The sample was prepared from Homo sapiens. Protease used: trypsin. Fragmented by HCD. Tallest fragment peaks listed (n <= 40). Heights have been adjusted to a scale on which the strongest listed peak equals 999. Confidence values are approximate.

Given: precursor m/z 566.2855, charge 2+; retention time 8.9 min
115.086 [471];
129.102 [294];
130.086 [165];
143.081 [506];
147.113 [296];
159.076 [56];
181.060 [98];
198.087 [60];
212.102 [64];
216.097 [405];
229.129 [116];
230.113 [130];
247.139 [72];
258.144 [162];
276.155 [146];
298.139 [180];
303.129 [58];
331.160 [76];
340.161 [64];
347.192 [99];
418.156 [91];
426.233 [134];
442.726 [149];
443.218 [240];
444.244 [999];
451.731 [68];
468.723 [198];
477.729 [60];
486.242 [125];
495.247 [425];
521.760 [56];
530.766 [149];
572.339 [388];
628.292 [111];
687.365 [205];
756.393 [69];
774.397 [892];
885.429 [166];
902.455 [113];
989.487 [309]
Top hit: AASQSDKPAEK
Est. probability: 99%
Modifications: none
Chemical formula: C46H78N14O19
Calculated mass: 1130.5568 Da
Bonds covered: 10 of 10
Protein: Ena/VASP-like protein (EVL, Q9UI08)
Taxon: Homo sapiens
Residues whose order the peaks leave open: none
Matched peaks: a2 = 115.086 | y1-H2O = 129.102 | y1-NH3 = 130.086 | b2 = 143.081 | y1 = 147.113 | internal AS = 159.076 | internal SQ-H2O = 198.087 | b3-H2O = 212.102 | internal SQ = 216.097 | b3 = 230.113 | y2-H2O = 258.144 | y2 = 276.155 | internal PAE = 298.139 | internal SQS = 303.129 | internal SDK = 331.160 | b4-H2O = 340.161 | y3 = 347.192 | internal SQSD = 418.156 | y4-H2O = 426.233 | y8-H2O(2+) = 442.726 | y8-NH3(2+) = 443.218 | y4 = 444.244 | y8(2+) = 451.731 | y9-H2O(2+) = 486.242 | y9(2+) = 495.247 | y10-H2O(2+) = 521.760 | y10(2+) = 530.766 | y5 = 572.339 | y6 = 687.365 | y7-H2O = 756.393 | y7 = 774.397 | y8-NH3 = 885.429 | y8 = 902.455 | y9 = 989.487